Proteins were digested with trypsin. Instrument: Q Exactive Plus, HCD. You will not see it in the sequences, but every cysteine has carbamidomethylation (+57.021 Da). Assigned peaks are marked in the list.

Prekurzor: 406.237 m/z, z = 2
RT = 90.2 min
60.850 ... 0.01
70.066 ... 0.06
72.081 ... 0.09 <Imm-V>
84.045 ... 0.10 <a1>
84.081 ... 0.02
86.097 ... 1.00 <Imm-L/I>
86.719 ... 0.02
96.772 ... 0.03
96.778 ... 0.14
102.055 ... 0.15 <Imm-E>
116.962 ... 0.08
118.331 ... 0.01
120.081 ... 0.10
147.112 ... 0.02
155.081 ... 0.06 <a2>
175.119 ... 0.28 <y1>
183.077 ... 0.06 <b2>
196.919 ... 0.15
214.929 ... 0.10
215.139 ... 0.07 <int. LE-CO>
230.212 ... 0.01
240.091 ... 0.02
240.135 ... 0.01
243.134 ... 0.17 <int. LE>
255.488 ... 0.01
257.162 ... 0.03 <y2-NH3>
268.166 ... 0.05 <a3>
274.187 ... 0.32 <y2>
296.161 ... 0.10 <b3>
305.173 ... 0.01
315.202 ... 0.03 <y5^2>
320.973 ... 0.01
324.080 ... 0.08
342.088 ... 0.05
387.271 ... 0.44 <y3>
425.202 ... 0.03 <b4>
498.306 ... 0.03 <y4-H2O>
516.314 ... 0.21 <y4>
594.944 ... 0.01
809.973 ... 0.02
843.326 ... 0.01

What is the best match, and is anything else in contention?
#1 (pyro)-QALELVR | confident, 99%

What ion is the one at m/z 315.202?
At m/z 315.202: y5^2, corresponding to the last 5 residues (LELVR), charge 2+.

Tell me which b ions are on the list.
b2, b3 and b4.

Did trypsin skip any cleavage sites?
None present.